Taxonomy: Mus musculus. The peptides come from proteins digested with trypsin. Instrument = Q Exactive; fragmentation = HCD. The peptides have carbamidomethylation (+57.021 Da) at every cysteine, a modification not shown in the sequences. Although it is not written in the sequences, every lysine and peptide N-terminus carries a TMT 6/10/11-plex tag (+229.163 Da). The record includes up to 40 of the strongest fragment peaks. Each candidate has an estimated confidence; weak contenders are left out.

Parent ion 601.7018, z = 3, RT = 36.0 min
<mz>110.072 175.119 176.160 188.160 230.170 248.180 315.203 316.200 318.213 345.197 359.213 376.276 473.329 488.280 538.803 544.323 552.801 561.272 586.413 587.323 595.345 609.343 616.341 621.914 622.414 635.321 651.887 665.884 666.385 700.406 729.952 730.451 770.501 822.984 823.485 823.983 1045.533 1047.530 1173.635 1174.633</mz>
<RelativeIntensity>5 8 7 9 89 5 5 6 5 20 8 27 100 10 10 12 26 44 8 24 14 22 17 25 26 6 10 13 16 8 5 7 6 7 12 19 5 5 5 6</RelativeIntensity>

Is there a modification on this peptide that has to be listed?
No reportable modification.

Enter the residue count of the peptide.
Its length is 10 residues.

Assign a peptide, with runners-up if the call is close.
DTDGKELLPK (0.99)

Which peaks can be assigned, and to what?
230.17 (whole tag) | 345.20 (b1) | 376.28 (y1) | 473.33 (y2) | 488.28 (b5^2+) | 552.80 (b6^2+) | 561.27 (b3) | 586.41 (y3) | 609.34 (b7^2+) | 621.91 (y7^2+) | 622.41 (y7^2+ M+1) | 665.88 (b8^2+) | 666.39 (b8^2+ M+1) | 729.95 (y9^2+) | 730.45 (y9^2+ M+1)